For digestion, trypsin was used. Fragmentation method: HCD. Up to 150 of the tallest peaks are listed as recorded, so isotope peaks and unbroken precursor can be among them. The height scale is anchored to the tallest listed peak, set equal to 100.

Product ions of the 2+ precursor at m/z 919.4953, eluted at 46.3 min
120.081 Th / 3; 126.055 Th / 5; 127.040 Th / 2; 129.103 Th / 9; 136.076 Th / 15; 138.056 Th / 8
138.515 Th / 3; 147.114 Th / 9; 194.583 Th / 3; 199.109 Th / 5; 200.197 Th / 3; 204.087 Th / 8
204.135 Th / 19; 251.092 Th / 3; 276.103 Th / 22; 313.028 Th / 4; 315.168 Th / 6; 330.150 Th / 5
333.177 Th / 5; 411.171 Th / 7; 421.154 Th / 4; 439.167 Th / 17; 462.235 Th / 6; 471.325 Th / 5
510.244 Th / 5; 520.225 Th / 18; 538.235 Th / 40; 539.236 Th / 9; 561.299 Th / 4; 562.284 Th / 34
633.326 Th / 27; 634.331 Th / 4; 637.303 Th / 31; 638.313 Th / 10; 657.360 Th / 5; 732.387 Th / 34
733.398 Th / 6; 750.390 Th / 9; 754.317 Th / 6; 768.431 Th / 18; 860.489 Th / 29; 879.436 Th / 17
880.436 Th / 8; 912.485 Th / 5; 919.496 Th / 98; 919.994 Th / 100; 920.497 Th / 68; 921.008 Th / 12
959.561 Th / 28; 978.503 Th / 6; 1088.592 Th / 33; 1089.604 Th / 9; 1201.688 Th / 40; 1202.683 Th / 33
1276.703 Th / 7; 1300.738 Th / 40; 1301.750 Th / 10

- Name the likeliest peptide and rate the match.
  SGMYVVIEVKVATQEGK (0.99)

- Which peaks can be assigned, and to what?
  129.103 y1-18, 136.076 Imm-Y, 147.114 y1, 204.135 y2, 276.103 b3, 315.168 y3-18, 333.177 y3, 411.171 a4, 421.154 b4-18, 439.167 b4, 510.244 a5, 520.225 b5-18, 538.235 b5, 539.236 b5 isotope, 562.284 y5, 633.326 y6, 634.331 y6 isotope, 637.303 b6, 732.387 y7, 750.390 b7, 860.489 y8, 879.436 b8, 880.436 b8 isotope, 919.496 p^2, 919.994 p^2 isotope, 920.497 p^2 2nd isotope, 959.561 y9, 978.503 b9, 1088.592 y10, 1089.604 y10 isotope, 1201.688 y11, 1202.683 y11 isotope, 1276.703 b12, 1300.738 y12, 1301.750 y12 isotope

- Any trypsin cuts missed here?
  n = 1; after K10.